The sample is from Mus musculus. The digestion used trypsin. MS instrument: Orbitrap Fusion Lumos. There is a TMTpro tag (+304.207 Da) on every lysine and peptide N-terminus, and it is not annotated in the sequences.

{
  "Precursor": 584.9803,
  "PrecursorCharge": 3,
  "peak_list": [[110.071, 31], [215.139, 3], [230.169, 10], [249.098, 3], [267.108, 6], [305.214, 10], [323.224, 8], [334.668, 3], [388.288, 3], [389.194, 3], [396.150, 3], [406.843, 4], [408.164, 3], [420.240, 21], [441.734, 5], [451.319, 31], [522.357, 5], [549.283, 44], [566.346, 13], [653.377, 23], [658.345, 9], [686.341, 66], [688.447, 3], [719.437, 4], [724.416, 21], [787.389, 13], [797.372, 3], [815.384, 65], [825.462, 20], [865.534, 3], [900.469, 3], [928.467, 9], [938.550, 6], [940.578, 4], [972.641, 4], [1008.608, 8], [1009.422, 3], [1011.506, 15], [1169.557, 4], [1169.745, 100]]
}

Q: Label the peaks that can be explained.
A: b3 at 686.341, b4 at 815.384, b2 at 549.283, y1 at 451.319, immonium H at 110.071, y3 at 653.377, y4 at 724.416, b1 at 420.240, y5 at 825.462, b6-H2O at 1011.506, y2 at 566.346, a4 at 787.389, intact tag at 305.214, a3 at 658.345, b5 at 928.467, y6 at 938.550, EH internal at 267.108, a5 at 900.469, LT internal at 215.139, EHE internal at 396.150, b4-H2O at 797.372, b3-H2O++ at 334.668, EH-H2O internal at 249.098

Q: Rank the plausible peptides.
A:
1. N[+0.9840]EHELTASDK | confident

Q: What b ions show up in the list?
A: b1, b2, b3, b4 and b5.

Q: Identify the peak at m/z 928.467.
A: The peak at m/z 928.467 is the ion b5, which here means the first 5 residues (NEHEL), charge 1+.